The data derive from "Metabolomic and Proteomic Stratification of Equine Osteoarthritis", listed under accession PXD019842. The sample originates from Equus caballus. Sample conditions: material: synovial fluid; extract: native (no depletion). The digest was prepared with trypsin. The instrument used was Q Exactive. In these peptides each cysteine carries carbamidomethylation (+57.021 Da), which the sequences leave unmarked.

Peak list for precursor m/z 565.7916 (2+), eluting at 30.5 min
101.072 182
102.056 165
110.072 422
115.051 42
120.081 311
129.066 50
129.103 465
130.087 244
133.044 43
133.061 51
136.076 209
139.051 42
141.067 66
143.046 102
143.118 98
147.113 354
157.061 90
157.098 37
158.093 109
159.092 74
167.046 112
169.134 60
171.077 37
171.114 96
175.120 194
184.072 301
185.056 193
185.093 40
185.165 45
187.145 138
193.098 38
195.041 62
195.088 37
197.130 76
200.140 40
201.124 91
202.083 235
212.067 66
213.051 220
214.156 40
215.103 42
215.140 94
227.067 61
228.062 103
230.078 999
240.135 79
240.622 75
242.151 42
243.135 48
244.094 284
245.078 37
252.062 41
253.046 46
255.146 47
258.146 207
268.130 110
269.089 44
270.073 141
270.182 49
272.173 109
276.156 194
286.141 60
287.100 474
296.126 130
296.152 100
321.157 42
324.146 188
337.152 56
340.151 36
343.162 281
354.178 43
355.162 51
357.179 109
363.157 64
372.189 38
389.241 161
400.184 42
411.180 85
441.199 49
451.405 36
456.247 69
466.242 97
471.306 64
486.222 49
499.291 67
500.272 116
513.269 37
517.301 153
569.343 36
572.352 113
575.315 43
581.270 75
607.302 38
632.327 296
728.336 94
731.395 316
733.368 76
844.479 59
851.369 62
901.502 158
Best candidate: NDGLVDQLEK, probability 99%
Mods: none
Molecular formula: C47H79N13O19
Protein: Serpin family D member 1 (SERPIND1, F7BM31)
Organism: Equus caballus
Precursor neutral mass: 1129.569 Da
Stretches of unproven order: N1-D2
Explained peaks: 101.072 (immonium Q), 102.056 (immonium E), 129.103 (y1-H2O), 130.087 (y1-NH3), 147.113 (y1), 202.083 (a2), 212.067 (b2-H2O), 213.051 (b2-NH3), 230.078 (b2), 258.146 (y2-H2O), 269.089 (b3-H2O), 270.073 (b3-NH3), 270.182 (GLV internal), 276.156 (y2), 286.141 (DGL internal), 287.100 (b3), 343.162 (VDQ internal), 357.179 (DQL internal), 372.189 (a4), 389.241 (y3), 400.184 (b4), 456.247 (LVDQ internal), 486.222 (DQLE internal), 499.291 (y4-H2O), 500.272 (y4-NH3), 517.301 (y4), 632.327 (y5), 731.395 (y6), 844.479 (y7), 901.502 (y8)